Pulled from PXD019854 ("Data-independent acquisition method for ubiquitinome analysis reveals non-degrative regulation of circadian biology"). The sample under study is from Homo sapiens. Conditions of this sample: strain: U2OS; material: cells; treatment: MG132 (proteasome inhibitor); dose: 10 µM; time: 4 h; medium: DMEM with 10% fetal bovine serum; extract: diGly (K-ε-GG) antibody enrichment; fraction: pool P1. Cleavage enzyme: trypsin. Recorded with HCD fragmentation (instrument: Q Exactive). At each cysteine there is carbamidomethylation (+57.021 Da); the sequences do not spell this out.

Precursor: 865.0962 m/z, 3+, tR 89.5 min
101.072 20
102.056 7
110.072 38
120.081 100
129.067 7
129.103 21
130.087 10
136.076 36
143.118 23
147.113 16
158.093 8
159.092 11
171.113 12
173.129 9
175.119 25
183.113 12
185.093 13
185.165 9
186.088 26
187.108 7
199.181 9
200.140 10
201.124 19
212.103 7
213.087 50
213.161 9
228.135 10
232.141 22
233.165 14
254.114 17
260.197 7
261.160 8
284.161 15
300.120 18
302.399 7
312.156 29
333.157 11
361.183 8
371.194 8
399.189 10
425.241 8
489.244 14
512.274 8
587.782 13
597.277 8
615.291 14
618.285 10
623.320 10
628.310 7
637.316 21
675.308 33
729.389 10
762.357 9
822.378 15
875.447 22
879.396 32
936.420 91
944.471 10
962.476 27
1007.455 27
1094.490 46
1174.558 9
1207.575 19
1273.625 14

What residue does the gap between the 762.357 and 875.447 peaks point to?
The separation is 113.090, consistent with leucine or isoleucine (L/I) at residue mass 113.084.

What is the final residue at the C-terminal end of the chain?
R, that is, arginine.

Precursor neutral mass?
2592.267 Da [(m/z − 1.00728) × 3].

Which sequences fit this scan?
YGHASVFLSPDVILSAGGFGEQEGR
Est. probability: 0.99
Competing matches: nothing close

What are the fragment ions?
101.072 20 imm. Q
102.056 7 imm. E
110.072 38 imm. H
120.081 100 imm. F
129.067 7 int. AG
129.103 21 n/a
130.087 10 n/a
136.076 36 imm. Y
143.118 23 n/a
147.113 16 n/a
158.093 8 y1-NH3
159.092 11 n/a
171.113 12 n/a
173.129 9 int. LS-CO
175.119 25 y1
183.113 12 int. LS-H2O
185.093 13 int. SP
185.165 9 int. VI-CO
186.088 26 int. AGG
187.108 7 int. SV
199.181 9 n/a
200.140 10 n/a
201.124 19 int. LS
212.103 7 n/a
213.087 50 int. PD
213.161 9 int. VI
228.135 10 n/a
232.141 22 y2
233.165 14 int. FL-CO
254.114 17 n/a
260.197 7 n/a
261.160 8 int. FL
284.161 15 n/a
300.120 18 int. SPD
302.399 7 n/a
312.156 29 int. PDV
333.157 11 int. AGGF
361.183 8 y3
371.194 8 n/a
399.189 10 int. SPDV
425.241 8 int. PDVI
489.244 14 y4
512.274 8 n/a
587.782 13 b11^2
597.277 8 b6-H2O
615.291 14 b6
618.285 10 y5
623.320 10 n/a
628.310 7 b12-H2O^2
637.316 21 b12^2
675.308 33 y6
729.389 10 n/a
762.357 9 b7
822.378 15 y7
875.447 22 b8
879.396 32 y8
936.420 91 y9
944.471 10 b9-H2O
962.476 27 b9
1007.455 27 y10
1094.490 46 y11
1174.558 9 b11
1207.575 19 y12
1273.625 14 b12

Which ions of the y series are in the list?
y1, y2, y3, y4, y5, y6, y7, y8, y9, y10, y11 and y12.

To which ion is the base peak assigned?
The m/z 120.081 peak is imm. F, meaning the immonium ion of phenylalanine.